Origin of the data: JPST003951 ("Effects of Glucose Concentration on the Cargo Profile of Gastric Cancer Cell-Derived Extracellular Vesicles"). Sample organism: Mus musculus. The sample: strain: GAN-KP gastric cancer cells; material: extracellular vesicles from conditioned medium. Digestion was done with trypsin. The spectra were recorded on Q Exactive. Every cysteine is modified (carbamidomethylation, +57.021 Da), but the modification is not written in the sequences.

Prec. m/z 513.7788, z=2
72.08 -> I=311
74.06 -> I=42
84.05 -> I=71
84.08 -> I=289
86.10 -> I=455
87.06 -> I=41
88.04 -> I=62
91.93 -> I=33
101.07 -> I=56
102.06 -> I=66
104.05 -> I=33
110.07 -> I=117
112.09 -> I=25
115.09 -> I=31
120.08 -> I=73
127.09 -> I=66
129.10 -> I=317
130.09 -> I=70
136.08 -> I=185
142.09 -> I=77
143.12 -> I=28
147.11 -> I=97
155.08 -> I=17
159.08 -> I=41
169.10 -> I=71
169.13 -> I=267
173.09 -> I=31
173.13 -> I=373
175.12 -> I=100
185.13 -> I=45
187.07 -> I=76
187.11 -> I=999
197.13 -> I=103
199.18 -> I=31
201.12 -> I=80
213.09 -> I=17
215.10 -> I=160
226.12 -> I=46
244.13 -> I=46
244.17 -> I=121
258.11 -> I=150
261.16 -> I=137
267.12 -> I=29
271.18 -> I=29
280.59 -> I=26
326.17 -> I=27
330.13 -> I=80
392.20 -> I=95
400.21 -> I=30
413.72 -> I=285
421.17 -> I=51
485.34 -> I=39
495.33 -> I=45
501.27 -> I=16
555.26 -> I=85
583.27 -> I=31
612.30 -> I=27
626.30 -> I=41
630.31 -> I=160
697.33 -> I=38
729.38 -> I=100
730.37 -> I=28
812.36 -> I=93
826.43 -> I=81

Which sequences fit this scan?
SLPVEEQPK
Estimated confidence: confident, 99%
Other candidates: none close

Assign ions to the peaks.
72.08 V immonium
84.05 E-H2O immonium
84.08 K-NH3 immonium
86.10 L/I immonium
101.07 Q immonium
102.06 E immonium
129.10 y1-H2O
130.09 y1-NH3
147.11 y1
173.13 a2
201.12 b2
244.17 y2
326.17 internal PVE
413.72 y7^2
501.27 y4
583.27 internal PVEEQ
612.30 y5-H2O
630.31 y5
729.38 y6
826.43 y7

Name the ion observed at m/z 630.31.
m/z 630.31 = y5; the last 5 residues (EEQPK), charge 1+.